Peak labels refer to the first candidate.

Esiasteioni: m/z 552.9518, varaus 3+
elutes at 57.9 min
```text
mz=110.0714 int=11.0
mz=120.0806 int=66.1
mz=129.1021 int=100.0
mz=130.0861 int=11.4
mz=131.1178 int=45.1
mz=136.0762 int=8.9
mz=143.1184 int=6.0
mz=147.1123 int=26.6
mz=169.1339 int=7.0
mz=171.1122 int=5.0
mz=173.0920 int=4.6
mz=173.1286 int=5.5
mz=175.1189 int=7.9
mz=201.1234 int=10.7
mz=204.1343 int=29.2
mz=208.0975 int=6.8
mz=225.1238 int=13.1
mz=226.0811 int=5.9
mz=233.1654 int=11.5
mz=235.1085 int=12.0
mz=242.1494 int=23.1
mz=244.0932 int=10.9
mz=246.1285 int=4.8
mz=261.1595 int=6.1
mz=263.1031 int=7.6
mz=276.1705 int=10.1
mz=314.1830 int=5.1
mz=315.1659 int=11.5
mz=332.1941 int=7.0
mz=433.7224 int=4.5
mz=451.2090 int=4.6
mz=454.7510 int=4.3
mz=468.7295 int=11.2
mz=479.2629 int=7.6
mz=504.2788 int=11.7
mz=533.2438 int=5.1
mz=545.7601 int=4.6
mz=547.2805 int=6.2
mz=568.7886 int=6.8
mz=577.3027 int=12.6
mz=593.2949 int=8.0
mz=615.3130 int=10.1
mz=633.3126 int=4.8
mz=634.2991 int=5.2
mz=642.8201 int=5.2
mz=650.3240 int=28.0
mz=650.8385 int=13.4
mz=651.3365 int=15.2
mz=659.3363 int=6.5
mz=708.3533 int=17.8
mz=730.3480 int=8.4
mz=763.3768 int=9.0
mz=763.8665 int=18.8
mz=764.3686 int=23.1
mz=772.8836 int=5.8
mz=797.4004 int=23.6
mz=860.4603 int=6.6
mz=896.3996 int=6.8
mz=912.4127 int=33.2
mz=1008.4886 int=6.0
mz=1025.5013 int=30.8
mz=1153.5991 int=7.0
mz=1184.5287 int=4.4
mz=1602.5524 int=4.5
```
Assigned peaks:
* 147.1123 = y1 +K
* 204.1343 = y2 +G
* 332.1941 = y3 +Q
* 479.2629 = y4 +F
* 593.2949 = y5 +N
* 650.3240 = y6 +G
* 797.4004 = y7 +F
* 912.4127 = y8 +D
* 1025.5013 = y9 +L
* 1153.5991 = y10 +K
* 577.3027 = y10 2+
* 650.8385 = y11 2+ +F
* 708.3533 = y12 2+ +D
* 242.1494 = b2 +LQ
* 860.4603 = b7
* 129.1021 = y1-H2O
* 130.0861 = y1-NH3
* 314.1830 = y3-H2O
* 315.1659 = y3-NH3
* 1008.4886 = y9-NH3
* 568.7886 = y10-NH3 2+
* 763.3768 = y13-H2O 2+
* 763.8665 = y13-NH3 2+
* 225.1238 = b2-NH3
* 615.3130 = b5-NH3
* 547.2805 = prec-NH3 3+
* 235.1085 = DF-CO internal
* 244.0932 = QD internal
* 263.1031 = DF internal
* 276.1705 = FK internal
* 504.2788 = DFKL internal
* 120.0806 = Imm-F
* 651.3365 = y11 2+ iso1
* 764.3686 = y13-NH3 2+ iso1
Peptide: LQDFKLDFGNFQGK
Confidence in the match: very strong, 99%
Modified residues: none
Error: +1.7 ppm
Backbone bonds with an ion: 12 of 13
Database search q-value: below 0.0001
Source protein: Gamma-glutamylcyclotransferase (Ggct, Q9D7X8)
Location: 46-59
Precursor neutral mass: 1655.834 Da
Residues whose order the peaks leave open: L1-Q2

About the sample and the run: The study's record names Homo sapiens and Mus musculus. Experimental condition: strain: C57BL/6; material: cerebellum; genotype: wild type; extract: whole tissue lysate (8 M urea); method: Orbitrap Exploris 480. Cleavage enzyme: trypsin. Fragmentation was done with HCD.